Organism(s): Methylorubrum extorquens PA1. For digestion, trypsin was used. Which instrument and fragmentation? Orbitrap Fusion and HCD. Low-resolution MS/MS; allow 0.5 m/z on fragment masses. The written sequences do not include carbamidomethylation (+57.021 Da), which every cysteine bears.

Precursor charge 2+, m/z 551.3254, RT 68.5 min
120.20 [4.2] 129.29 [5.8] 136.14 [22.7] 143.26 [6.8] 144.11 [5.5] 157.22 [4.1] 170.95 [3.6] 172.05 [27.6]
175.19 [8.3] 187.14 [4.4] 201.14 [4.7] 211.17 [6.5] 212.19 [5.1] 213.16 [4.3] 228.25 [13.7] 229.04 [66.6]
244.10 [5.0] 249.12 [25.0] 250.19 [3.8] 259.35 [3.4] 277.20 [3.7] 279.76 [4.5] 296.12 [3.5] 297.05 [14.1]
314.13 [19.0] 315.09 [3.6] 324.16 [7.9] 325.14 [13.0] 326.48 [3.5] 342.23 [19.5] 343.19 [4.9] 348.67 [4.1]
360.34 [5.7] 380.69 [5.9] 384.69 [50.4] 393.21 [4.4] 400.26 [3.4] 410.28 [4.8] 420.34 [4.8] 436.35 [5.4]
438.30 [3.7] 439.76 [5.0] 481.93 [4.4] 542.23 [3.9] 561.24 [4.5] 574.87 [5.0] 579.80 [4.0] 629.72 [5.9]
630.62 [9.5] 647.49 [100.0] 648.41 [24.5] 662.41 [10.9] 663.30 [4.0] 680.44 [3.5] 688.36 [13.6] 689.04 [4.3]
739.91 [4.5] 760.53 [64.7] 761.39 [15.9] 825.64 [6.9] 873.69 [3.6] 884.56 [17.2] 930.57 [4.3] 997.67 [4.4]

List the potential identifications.
NGGILPYVLR 0.99

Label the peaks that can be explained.
  175.19 y1
  647.49 y5
  760.53 y6
  873.69 y7
  930.57 y8
  172.05 b2
  229.04 b3
  342.23 b4
  157.22 y1-18
  211.17 b3-18
  325.14 b4-17
  438.30 b5-17
  201.14 a3
  314.13 a4
  136.14 immonium Y
  648.41 y5 M+1
  761.39 y6 M+1

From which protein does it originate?
Aconitate hydratase (acnA, A0A2N9AR27), residues 886 to 895; the same sequence is also encoded elsewhere (other genes: 1).